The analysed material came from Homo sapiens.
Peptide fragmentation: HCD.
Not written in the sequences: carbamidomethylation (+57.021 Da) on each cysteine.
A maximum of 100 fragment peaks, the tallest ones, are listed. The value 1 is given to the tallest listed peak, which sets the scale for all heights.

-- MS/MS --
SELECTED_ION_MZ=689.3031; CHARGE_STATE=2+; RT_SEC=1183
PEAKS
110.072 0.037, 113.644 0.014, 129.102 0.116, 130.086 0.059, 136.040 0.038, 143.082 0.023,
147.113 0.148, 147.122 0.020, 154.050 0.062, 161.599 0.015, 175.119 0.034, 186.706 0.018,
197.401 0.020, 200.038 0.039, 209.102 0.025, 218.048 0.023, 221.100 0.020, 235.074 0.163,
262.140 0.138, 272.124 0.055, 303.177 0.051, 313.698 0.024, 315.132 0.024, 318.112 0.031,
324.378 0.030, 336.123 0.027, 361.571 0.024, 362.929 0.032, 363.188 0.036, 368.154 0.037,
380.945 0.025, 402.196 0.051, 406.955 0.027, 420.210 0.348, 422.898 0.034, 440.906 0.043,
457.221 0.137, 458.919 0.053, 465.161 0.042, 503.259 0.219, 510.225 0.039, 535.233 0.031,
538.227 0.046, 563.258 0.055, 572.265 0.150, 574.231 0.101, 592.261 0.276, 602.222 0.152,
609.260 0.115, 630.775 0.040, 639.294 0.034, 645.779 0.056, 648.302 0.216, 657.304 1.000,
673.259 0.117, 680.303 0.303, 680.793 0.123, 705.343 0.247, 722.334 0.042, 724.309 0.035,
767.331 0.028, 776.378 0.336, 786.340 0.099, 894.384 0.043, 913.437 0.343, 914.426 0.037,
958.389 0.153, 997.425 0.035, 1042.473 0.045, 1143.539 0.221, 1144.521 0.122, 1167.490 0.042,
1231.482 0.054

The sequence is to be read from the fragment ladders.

The neutral mass of the precursor (m/z 689.3031, 2+) is 1376.592 Da.

y series, reading in from the C-terminus, initial value water plus a proton (19.018):
y1 147.113: +128.095 = K
y2 262.140: +115.027 = D
y3 363.188: +101.048 = T
y4 420.210: +57.022 = G
y5 535.233: +115.023 = D
y6 592.261: +57.028 = G
y7 705.343: +113.082 = L/I
y8 776.378: +71.035 = A
y9 913.437: +137.059 = H
y10 1042.473: +129.036 = E
y11 1143.539: +101.066 = T
Taking the last y ion from MH+ leaves 234.06 = a gap that could be M(+15.99) + S

Beginning at a proton (1.007), read the b ions from the N-terminus:
b2 235.074: +234.067 = a gap that could be M(+15.99) + S
b3 336.123: +101.049 = T
b4 465.161: +129.038 = E
b5 602.222: +137.061 = H
b6 673.259: +71.037 = A
b7 786.340: +113.081 = L/I
b9 958.389: +172.049 = a gap that could be D + G
b? 1231.482: +273.093 = a gap that could be S + W
From: last b ion; to: whole peptide (MH+ - H2O); difference: 128.11 = K

From these steps alone: <gap 234.067>TEHALGDGTDK. Mass does not tell L from I, so L stands for either.

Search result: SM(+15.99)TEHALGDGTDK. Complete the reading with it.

234.067 = SM(+15.99) (calculated 234.067)
Total: 1376.588 Da calculated, 1376.592 Da from the precursor.

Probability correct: 99%
Explained peaks: prec-CH4SO²⁺ = 657.304 | y4 = 420.210 | y9 = 913.437 | y8 = 776.378 | prec-H2O²⁺ = 680.303 | y6 = 592.261 | y7 = 705.343 | y11 = 1143.539 | b2 = 235.074 | b9 = 958.389 | b5 = 602.222 | y11²⁺ = 572.265 | y1 = 147.113 | y2 = 262.140 | y9²⁺ = 457.221 | prec-NH3²⁺ = 680.793 | b6 = 673.259 | y1-H2O = 129.102 | b6-CH4SO = 609.260 | a5 = 574.231 | b7 = 786.340 | y1-NH3 = 130.086 | y12²⁺ = 645.779 | b3-CH4SO = 272.124 | y11-H2O²⁺ = 563.258 | b12 = 1231.482 | y4-H2O = 402.196 | b5-CH4SO = 538.227 | y10 = 1042.473 | b4 = 465.161 | b12-CH4SO = 1167.490 | H immonium = 110.072 | int(TEH) = 368.154 | y3 = 363.188 | b3-H2O = 318.112 | y5 = 535.233 | b3 = 336.123 | int(HA) = 209.102